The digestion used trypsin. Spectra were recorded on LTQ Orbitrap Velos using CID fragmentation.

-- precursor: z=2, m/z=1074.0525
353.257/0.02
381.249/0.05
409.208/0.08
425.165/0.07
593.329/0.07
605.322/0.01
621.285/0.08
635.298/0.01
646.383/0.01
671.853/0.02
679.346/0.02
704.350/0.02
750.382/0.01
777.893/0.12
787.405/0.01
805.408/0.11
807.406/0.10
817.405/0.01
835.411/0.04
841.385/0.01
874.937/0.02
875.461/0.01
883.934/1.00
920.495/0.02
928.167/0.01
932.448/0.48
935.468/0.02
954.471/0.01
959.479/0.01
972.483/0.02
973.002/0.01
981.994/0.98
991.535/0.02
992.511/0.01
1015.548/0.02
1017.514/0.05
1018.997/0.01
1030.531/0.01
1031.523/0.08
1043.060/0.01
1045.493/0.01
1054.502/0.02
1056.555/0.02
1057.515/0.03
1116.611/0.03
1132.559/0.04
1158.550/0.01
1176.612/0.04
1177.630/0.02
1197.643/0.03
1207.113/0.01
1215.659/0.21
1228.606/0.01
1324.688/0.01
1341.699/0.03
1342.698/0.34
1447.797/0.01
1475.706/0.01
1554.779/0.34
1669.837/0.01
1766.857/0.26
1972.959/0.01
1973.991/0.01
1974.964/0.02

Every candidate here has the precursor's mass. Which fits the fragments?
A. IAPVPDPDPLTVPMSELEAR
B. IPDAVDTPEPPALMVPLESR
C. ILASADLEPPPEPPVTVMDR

Selected: A, IAPVPDPDPLTVPMSELEAR. The b and y ion matches total 17 for A, 4 for B and 2 for C.

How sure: very high
Identified fragments: b4 381.249; int(PVPD) 409.208; int(PDPD) 425.165; b6 593.329; int(PVPDPD) 621.285; int(PDPDPL) 635.298; y12^2+ 671.853; y6 704.350; y14^2+ 777.893; b8-18 787.405; b8 805.408; y16-18^2+ 874.937; y16^2+ 883.934; y8 932.448; y18^2+ 981.994; b10 1015.548; y19^2+ 1017.514; y9 1031.523; y10 1132.559; b12-18 1197.643; b12 1215.659; y12-18 1324.688; y12 1342.698; y14 1554.779; y16 1766.857